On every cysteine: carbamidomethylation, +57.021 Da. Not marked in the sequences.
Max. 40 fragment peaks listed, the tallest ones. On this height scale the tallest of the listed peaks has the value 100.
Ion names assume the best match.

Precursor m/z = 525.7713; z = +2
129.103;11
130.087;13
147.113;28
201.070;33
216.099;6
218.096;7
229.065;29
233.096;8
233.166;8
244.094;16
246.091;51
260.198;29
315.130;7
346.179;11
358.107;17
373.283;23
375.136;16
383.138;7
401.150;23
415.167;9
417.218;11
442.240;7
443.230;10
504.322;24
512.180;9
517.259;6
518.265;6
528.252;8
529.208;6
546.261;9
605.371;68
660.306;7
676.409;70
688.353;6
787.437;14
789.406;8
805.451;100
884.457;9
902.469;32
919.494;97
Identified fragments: 147.113 [y1] | 260.198 [y2] | 373.283 [y3] | 504.322 [y4] | 605.371 [y5] | 676.409 [y6] | 805.451 [y7] | 919.494 [y8] | 246.091 [b2] | 375.136 [b3] | 129.103 [y1-H2O] | 130.087 [y1-NH3] | 787.437 [y7-H2O] | 902.469 [y8-NH3] | 229.065 [b2-NH3] | 358.107 [b3-NH3] | 529.208 [b5-H2O] | 218.096 [a2] | 517.259 [precursor-NH3(2+)] | 216.099 [internal-NE-CO] | 233.096 [internal-TM] | 244.094 [internal-NE] | 315.130 [internal-NEA] | 346.179 [internal-TML] | 417.218 [internal-ATML]
Top candidate: MNEATMLLK, probability 0.99
Chemical formula: C44H79N11O14S2 | From protein: Rho GTPase-activating protein 28 (ARHGAP28, Q9P2N2) | Location: 590-598 | Neutral mass: 1049.528 Da

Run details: Sample organism: Homo sapiens. Peptides were produced with trypsin as the protease. Fragmentation method: HCD.